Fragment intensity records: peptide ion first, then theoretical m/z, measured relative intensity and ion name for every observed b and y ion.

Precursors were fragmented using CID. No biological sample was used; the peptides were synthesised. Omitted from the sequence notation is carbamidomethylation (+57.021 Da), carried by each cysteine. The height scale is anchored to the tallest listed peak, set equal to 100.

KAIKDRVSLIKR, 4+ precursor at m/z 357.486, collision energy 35
(433.614 100) <y11+++>
(409.935 23) <y10+++>
(337.882 13) <b9+++>
(291.199 8) <y7+++>
(557.856 8) <y9++>
(303.214 7) <y2+>
(493.809 6) <y8++>
(372.240 5) <y9+++>
(175.119 4) <y1+>
(416.298 4) <y3+>
(329.542 3) <y8+++>
(157.115 2) <b3++>
(208.653 2) <y3++>
(278.676 2) <b5++>
(506.319 2) <b9++>
(418.275 2) <b11+++>
(562.861 2) <b10++>
(449.777 2) <b8++>
(441.318 1) <b4+>
(375.577 1) <b10+++>
(436.295 1) <y7++>
(313.223 1) <b3+>
(529.382 1) <y4+>
(406.261 1) <b7++>
(300.187 1) <b8+++>
(308.711 1) <y5++>
(265.195 1) <y4++>
(271.176 1) <b7+++>
(614.398 1) <y10++>
(200.139 1) <b2+>
(616.414 1) <y5+>
(556.345 1) <b5+>
(186.120 1) <b5+++>
(152.111 1) <y2++>
(239.166 1) <y6+++>
(238.154 1) <b6+++>
(221.163 1) <b4++>
(206.143 1) <y5+++>
(177.132 1) <y4+++>
(139.438 1) <y3+++>
(715.482 1) <y6+>
(358.245 1) <y6++>
(712.446 1) <b6+>
(871.584 1) <y7+>

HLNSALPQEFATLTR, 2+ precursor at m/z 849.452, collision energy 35
(1062.558 100) <y9+>
(636.346 51) <b6+>
(1447.754 35) <y13+>
(1175.642 26) <y10+>
(1333.711 14) <y12+>
(523.262 11) <b5+>
(1246.679 7) <y11+>
(708.404 6) <y6+>
(251.150 5) <b2+>
(990.500 4) <b9+>
(1208.606 3) <b11+>
(490.298 2) <y4+>
(1137.569 2) <b10+>
(561.336 2) <y5+>
(365.193 2) <b3+>
(1560.838 2) <y14+>
(780.923 2) <y14++>
(837.446 2) <y7+>
(452.225 2) <b4+>
(1523.785 2) <b14+>
(965.505 2) <y8+>
(531.783 1) <y9++>
(1422.738 1) <b13+>
(389.251 1) <y3+>
(861.458 1) <b8+>
(276.167 1) <y2+>
(1309.654 1) <b12+>
(724.381 1) <y13++>
(419.227 1) <y7++>
(367.203 1) <b7++>
(655.330 1) <b12++>
(483.256 1) <y8++>

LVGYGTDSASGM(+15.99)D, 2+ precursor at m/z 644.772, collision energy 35
(864.410 100) <b9+>
(425.134 86) <y4+>
(951.442 63) <b10+>
(496.171 42) <y5+>
(698.230 36) <y7+>
(338.102 35) <y3+>
(591.314 33) <b6+>
(856.299 32) <y9+>
(1008.463 30) <b11+>
(706.341 30) <b7+>
(583.203 29) <y6+>
(793.373 21) <b8+>
(433.245 17) <b4+>
(281.080 15) <y2+>
(1155.499 14) <b12+>
(1076.384 12) <y11+>
(799.277 11) <y8+>
(1019.362 11) <y10+>
(270.181 9) <b3+>
(490.266 9) <b5+>
(213.160 5) <b2+>
(1175.452 1) <y12+>

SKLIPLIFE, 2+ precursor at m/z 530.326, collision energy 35
(618.350 100) <y5+>
(442.302 89) <b4+>
(765.523 22) <b7+>
(295.129 17) <y2+>
(912.592 6) <b8+>
(521.297 4) <y4+>
(456.799 3) <b8++>
(383.265 2) <b7++>
(408.213 2) <y3+>
(844.518 2) <y7+>
(652.439 2) <b6+>
(329.218 1) <b3+>
(216.134 1) <b2+>
(731.434 1) <y6+>
(539.355 1) <b5+>
(270.181 1) <b5++>